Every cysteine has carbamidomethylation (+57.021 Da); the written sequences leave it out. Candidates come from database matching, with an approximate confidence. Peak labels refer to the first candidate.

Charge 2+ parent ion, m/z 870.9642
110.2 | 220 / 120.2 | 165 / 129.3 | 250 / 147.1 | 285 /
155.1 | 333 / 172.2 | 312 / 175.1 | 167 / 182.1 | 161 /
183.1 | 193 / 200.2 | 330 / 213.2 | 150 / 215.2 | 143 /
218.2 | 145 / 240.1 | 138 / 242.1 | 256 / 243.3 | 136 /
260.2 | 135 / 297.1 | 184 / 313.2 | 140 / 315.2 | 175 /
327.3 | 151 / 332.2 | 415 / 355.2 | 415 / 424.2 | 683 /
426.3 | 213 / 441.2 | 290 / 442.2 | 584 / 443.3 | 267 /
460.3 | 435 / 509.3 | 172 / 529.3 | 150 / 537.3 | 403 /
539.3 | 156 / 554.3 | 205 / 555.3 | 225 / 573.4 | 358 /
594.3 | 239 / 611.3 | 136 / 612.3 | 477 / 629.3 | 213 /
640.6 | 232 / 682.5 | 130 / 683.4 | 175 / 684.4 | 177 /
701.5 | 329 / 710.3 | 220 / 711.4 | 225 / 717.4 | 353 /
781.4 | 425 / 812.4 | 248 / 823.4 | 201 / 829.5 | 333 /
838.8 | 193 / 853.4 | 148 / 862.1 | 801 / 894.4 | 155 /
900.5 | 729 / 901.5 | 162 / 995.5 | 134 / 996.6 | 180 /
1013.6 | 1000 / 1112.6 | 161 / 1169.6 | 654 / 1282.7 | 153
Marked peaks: 147.1: y1 | 172.2: a2 | 182.1: b2-H2O | 183.1: b2-NH3 | 200.2: b2 | 218.2: y2 | 297.1: b3-H2O | 315.2: b3 | 332.2: y3 | 355.2: b4-NH3 | 441.2: b5-H2O | 442.2: b5-NH3 or y4-H2O | 460.3: y4 | 554.3: b6-H2O | 555.3: b6-NH3 | 573.4: y5 | 611.3: b7-H2O | 612.3: b7-NH3 | 629.3: b7 | 683.4: y6-H2O | 684.4: y6-NH3 | 701.5: y6 | 710.3: b8-H2O | 711.4: b8-NH3 | 812.4: y7-NH3 | 823.4: b9-H2O | 829.5: y7 | 862.1: precursor-H2O^2+ | 894.4: b10-H2O | 900.5: y8 | 901.5: y8 iso1 | 996.6: y9-NH3 | 1013.6: y9 | 1112.6: y10 | 1169.6: y11 | 1282.7: y12
Sequence: QAN[Deamidated]GSLGVLAQQLQNAK
Assignment confidence: good, 95%
Next best: none close
Mods: deamidation on N3 | Molecular formula: C73H125N23O26 | Precursor mass error: -1.6 ppm | Explained intensity: 65% | Bond coverage: 14 of 16 | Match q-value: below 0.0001 | Neutral mass: 1739.914 Da

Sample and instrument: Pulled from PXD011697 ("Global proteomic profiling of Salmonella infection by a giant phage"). Sample conditions: organism: Salmonella enterica serovar Typhimurium; material: cells; medium: M9CA medium with glucose. Digestion enzyme: trypsin. Instrument: Orbitrap Fusion Lumos. Fragment m/z values are accurate only to about 0.5.